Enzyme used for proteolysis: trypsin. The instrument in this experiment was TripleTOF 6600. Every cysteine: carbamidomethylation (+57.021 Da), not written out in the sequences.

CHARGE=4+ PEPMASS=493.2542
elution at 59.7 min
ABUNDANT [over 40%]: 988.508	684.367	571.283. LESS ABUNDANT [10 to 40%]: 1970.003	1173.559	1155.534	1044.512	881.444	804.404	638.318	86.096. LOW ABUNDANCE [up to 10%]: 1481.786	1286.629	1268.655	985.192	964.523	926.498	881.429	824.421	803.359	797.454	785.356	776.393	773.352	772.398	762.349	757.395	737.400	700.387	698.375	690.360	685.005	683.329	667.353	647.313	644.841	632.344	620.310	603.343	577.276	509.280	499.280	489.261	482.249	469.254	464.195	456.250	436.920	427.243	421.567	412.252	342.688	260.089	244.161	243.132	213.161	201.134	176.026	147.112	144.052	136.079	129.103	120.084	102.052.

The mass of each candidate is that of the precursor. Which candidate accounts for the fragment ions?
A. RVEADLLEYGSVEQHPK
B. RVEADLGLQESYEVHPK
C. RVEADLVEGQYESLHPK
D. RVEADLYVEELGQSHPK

A. Match counts for b and y ions: 16 for A, 8 for B, 7 for C and 7 for D.

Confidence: 99%
Labelled peaks:
* 86.096 = imm(L/I)
* 129.103 = y1-H2O
* 147.112 = y1
* 243.132 = internal-LE
* 244.161 = y2
* 342.688 = b6²⁺
* 456.250 = b4
* 509.280 = y4
* 571.283 = b5
* 620.310 = y5-H2O
* 638.318 = y5
* 667.353 = b6-NH3
* 684.367 = b6
* 737.400 = y6
* 797.454 = b7
* 824.421 = y7
* 881.444 = y8
* 926.498 = b8
* 1044.512 = y9
* 1155.534 = y10-H2O
* 1173.559 = y10
* 1286.629 = y11
* 1970.003 = precursor